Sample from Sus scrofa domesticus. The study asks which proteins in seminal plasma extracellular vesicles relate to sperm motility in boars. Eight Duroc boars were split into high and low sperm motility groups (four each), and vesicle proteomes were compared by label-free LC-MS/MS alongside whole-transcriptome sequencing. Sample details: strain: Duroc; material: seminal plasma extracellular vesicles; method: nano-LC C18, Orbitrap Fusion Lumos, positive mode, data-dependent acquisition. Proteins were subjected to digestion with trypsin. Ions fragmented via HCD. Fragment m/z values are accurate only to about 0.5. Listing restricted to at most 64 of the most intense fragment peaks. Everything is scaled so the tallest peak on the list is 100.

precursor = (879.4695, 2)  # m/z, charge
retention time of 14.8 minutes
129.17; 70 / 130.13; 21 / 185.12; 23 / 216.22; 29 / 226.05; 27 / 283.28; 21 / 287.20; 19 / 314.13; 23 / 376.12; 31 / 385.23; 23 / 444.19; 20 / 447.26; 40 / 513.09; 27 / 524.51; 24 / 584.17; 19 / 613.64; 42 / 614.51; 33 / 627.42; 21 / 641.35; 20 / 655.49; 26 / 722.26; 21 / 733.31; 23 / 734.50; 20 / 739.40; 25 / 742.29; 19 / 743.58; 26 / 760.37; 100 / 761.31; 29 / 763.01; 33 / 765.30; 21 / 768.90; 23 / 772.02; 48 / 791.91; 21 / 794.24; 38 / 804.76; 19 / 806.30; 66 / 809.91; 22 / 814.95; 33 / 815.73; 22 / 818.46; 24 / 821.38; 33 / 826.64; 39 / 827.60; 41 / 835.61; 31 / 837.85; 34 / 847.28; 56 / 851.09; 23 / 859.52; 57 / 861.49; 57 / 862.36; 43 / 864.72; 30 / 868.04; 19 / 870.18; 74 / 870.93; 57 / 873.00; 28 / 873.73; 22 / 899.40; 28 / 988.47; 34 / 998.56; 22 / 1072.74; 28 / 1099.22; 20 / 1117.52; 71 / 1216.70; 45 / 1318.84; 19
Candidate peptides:
1. SKGPATVEEVPSEAKTK, probability 0.99
Modified residues: none
Molecular formula: C75H128N20O28
Calculated mass: 1756.9207 Da
Error: +2.1 ppm
Share of listed intensity explained: 32%
Bond coverage: 9 of 16
Taxon: Sus scrofa
Measured neutral mass: 1756.924 Da
Residues the ladder does not order: S1-K2, P4-T6, P11-E13, K15-K17
Matched peaks: {"760.37": "y_7", "870.18": "parent-18^2+", "1117.52": "y_10", "859.52": "y_8", "772.02": "y_15^2+", "1216.70": "y_11", "447.26": "y_4", "988.47": "y_9", "376.12": "y_3", "216.22": "b_2", "761.31": "y_7 isotope", "899.40": "b_9", "743.58": "y_14^2+", "998.56": "b_10", "641.35": "b_7", "742.29": "y_7-18 or a_8"}